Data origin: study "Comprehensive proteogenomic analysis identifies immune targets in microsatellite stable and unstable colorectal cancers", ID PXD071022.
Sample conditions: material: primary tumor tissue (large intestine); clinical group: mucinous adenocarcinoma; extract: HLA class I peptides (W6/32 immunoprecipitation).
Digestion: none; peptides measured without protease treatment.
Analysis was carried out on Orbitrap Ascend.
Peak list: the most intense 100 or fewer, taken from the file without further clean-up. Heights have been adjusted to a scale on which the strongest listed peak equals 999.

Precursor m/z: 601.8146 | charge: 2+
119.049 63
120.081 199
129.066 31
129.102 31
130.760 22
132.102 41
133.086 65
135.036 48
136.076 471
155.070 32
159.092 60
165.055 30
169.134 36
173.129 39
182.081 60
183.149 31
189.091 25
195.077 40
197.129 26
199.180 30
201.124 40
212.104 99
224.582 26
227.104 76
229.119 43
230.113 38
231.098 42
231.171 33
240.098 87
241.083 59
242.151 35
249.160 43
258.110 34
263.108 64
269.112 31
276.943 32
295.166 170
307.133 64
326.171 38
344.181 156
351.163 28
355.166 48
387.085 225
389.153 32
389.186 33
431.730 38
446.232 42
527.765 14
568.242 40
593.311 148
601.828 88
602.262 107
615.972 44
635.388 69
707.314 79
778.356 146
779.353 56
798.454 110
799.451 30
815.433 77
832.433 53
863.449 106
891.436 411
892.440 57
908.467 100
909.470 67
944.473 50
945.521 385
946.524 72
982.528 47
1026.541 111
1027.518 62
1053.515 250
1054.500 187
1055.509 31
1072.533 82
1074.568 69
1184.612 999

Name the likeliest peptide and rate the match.
QEFYRALYI
Match confidence: 99%
Other possibilities: none

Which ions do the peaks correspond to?
132.10: y_1 +I, 295.17: y_2 +Y, 635.39: y_5 +RAL, 798.45: y_6 +Y, 945.52: y_7 +F, 1074.57: y_8 +E, 258.11: b_2 +QE, 568.24: b_4 +FY, 908.47: b_7 +RAL, 240.10: b_2-H2O, 241.08: b_2-NH3, 707.31: b_5-NH3, 778.36: b_6-NH3, 389.19: b_6-H2O(2+), 891.44: b_7-NH3, 1053.52: b_8-H2O, 1054.50: b_8-NH3, 230.11: a_2, 593.31: prec-NH3(2+), 120.08: imm. F, 136.08: imm. Y, 779.35: b_6-NH3 isotope, 799.45: y_6 isotope, 892.44: b_7-NH3 isotope, 909.47: b_7 isotope, 946.52: y_7 isotope, 1055.51: b_8-NH3 isotope

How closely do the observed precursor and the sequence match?
The expected m/z is 601.8139, making the error +1.2 ppm.

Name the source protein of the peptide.
Caspase recruitment domain-containing protein 19 (CARD19, Q96LW7), residues 78 to 86.